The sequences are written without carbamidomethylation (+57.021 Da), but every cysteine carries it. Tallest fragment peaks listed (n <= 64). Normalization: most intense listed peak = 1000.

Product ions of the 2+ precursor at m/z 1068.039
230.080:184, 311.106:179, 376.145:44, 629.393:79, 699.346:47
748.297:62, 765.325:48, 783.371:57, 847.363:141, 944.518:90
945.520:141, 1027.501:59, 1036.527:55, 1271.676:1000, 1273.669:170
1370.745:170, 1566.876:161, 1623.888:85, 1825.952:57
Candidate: YM[Oxidation]NSGPVVPMVWEGLNVVK, 90%
PTMs: oxidation on M2 | Chemical formula: C97H151N23O27S2 | Calculated monoisotopic mass: 2134.0591 Da | Backbone bonds with an ion: 7 of 18 | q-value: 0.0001 | Protein: Nucleoside diphosphate kinase (NEZAVI_LOCUS5483, A0A9P0H2L0) | Taxon: Nezara viridula | Residues the ladder does not order: Y1-M2, N3-S4, P6-V7, P9-V11, W12-E13, G14-K19
Identified fragments: 1271.676 [y11], 311.106 [b2], 1370.745 [y12], 1566.876 [y14], 847.363 [b8-17], 944.518 [y8], 1623.888 [y15], 629.393 [y6], 748.297 [b7-17], 765.325 [b7]

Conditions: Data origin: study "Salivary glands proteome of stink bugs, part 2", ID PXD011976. Sample from Nezara viridula. Sample details: material: salivary glands; sex and stage: mature female; extract: soluble protein extract, trypsin digest. Protease used: trypsin. Instrument | Q Exactive Plus.